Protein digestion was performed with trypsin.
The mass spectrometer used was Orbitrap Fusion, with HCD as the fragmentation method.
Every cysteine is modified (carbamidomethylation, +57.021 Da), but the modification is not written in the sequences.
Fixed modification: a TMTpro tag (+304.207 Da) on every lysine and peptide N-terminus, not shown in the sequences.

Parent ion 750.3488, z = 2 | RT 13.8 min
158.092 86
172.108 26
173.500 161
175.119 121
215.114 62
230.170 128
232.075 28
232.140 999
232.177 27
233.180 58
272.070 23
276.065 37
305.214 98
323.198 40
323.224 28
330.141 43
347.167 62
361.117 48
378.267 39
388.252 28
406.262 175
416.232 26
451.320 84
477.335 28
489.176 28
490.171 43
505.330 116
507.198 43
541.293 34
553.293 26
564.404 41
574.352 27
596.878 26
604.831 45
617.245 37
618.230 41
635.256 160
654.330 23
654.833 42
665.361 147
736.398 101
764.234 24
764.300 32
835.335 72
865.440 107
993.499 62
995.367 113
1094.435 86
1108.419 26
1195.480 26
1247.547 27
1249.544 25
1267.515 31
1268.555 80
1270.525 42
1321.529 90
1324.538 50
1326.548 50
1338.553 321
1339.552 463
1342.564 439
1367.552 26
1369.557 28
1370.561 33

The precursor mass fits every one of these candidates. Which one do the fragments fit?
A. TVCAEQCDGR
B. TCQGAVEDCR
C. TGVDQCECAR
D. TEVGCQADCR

Best fit: A

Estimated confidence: very strong
Assignments: [(232.140, "y2"), (406.262, "b1"), (635.256, "y5"), (665.361, "b3"), (175.119, "y1"), (505.330, "b2"), (995.367, "y8"), (865.440, "b5"), (736.398, "b4"), (305.214, "cleaved tag"), (158.092, "y1-NH3"), (1094.435, "y9"), (1268.555, "b8"), (835.335, "y7"), (993.499, "b6"), (347.167, "y3"), (215.114, "y2-NH3"), (361.117, "int(CAE)"), (507.198, "y4"), (490.171, "y4-NH3"), (330.141, "y3-NH3"), (618.230, "y5-NH3"), (378.267, "a1"), (617.245, "y5-H2O"), (276.065, "int(CD)"), (764.300, "y6"), (489.176, "int(CAEQ)"), (477.335, "a2"), (232.075, "int(CA)")]